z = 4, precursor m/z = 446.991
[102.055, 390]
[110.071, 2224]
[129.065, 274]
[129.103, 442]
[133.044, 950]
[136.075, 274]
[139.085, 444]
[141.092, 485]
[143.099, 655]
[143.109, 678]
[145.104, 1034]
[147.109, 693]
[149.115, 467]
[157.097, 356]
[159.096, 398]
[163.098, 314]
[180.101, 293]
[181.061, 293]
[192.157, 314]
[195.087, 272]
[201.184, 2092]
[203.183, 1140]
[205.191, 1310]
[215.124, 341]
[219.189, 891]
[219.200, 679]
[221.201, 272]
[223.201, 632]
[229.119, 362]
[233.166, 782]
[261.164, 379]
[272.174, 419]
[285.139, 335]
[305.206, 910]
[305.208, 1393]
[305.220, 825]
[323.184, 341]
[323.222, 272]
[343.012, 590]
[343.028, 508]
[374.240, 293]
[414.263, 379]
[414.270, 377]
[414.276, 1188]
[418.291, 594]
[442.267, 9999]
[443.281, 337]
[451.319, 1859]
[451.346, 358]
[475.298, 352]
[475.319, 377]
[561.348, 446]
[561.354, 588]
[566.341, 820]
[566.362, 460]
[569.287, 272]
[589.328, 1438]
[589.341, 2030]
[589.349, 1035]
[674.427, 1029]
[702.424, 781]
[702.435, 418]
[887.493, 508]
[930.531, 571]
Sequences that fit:
* [iTRAQ8plex]-HFILDEC[Carbamidomethyl]DK[iTRAQ8plex], 99%
Mods: an iTRAQ 8-plex tag on the N-terminus, carbamidomethylation on C7 and an iTRAQ 8-plex tag on K9
Formula: C65[13C]14H125N19[15N]2O23S
Calculated monoisotopic mass: 1783.9388 Da
Intensity explained: 44%
Peak labels:
451.319: y1
566.341: y2
442.267: b1
589.341: b2
702.424: b3
930.531: b5
414.276: a1
561.348: a2
674.427: a3
229.119: int LD
374.240: int FIL
102.055: E immonium
110.071: H immonium
133.044: C(cam) immonium

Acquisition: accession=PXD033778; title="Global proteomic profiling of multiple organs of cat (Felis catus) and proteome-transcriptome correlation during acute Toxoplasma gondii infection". Organism: Felis catus. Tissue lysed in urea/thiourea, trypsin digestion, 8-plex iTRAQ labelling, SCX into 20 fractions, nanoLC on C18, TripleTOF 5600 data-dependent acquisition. Experimental condition: time: 7 days post-infection. Cleavage enzyme: trypsin. The data come from TripleTOF 5600.